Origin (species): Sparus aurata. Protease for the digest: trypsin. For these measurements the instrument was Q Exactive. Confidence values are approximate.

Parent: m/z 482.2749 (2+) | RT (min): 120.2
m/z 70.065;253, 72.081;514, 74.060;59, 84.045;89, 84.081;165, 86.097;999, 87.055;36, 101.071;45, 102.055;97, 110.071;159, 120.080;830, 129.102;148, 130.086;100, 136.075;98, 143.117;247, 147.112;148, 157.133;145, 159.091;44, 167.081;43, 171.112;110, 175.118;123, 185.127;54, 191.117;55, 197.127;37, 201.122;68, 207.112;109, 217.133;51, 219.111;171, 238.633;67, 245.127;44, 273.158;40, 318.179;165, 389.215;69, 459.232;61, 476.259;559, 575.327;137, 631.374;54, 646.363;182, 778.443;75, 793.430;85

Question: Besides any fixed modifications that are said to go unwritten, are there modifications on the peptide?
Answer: No, there is none to report.

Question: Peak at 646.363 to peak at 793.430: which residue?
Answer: Between the peaks lies a gap of 147.067, matching phenylalanine (F), for which the residue mass is 147.068.

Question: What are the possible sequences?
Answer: GLFAVPFGR 99%

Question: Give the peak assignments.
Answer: y1 = 175.118, y4 = 476.259, y4++ = 238.633, y5 = 575.327, y6 = 646.363, y7 = 793.430, b2 = 171.112, b3 = 318.179, b4 = 389.215, y4-NH3 = 459.232, a2 = 143.117, int FA-CO = 191.117, int VP = 197.127, int PF-CO = 217.133, int FA = 219.111, int PF = 245.127, immonium P = 70.065, immonium V = 72.081, immonium L/I = 86.097, immonium F = 120.080

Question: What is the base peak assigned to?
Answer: mz=86.097; ion=immonium L/I; description=the immonium ion of leucine or isoleucine

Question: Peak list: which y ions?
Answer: y1, y4, y5, y6 and y7.

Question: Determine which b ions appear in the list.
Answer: b2, b3 and b4.

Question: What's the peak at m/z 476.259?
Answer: The peak at m/z 476.259 is y4: the last 4 residues (PFGR), charge 1+.